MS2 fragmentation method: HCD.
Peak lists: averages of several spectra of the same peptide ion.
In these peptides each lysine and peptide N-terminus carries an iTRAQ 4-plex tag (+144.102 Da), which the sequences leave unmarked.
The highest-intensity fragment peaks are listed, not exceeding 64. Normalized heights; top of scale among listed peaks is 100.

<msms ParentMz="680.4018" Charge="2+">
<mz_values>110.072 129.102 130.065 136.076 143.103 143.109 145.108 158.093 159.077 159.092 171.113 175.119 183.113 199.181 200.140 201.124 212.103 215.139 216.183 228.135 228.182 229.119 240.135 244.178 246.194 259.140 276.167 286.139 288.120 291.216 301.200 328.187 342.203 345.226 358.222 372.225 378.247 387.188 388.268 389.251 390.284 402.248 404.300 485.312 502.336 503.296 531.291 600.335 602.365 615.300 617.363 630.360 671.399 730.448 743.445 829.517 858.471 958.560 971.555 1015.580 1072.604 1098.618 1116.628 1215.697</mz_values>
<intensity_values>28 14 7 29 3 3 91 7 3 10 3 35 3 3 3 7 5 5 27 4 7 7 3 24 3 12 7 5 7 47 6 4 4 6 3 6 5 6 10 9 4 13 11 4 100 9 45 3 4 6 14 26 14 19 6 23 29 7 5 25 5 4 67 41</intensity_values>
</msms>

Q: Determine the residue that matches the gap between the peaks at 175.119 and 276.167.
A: Observed 101.048, residue mass 101.048, matched to threonine (T).

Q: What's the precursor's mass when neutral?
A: First m/z − 1.00728, then × 2: 1358.789 Da.

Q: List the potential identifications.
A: VTGEVLDILTR
Assignment confidence: 99%

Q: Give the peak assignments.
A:
mz,ion
502.336,y4
145.108,whole tag
1116.628,y10
531.291,b4
175.119,y1
858.471,b7
216.183,a1
630.360,b5
1015.580,y9
244.178,b1
829.517,y7
730.448,y6
617.363,y5
671.399,prec-H2O^2
402.248,b3
259.140,y2-NH3
503.296,a4
389.251,y3
276.167,y2
229.119,int. EV
201.124,int. EV-CO
158.093,y1-NH3
958.560,y8
288.120,int. TGE
372.225,y3-NH3
387.188,int. TGEV
743.445,b6
345.226,b2
215.139,int. LT
286.139,int. GEV
971.555,b8
328.187,int. VLD
342.203,int. EVL
602.365,a5
485.312,y4-NH3
1098.618,y10-H2O
600.335,y5-NH3
159.077,int. TG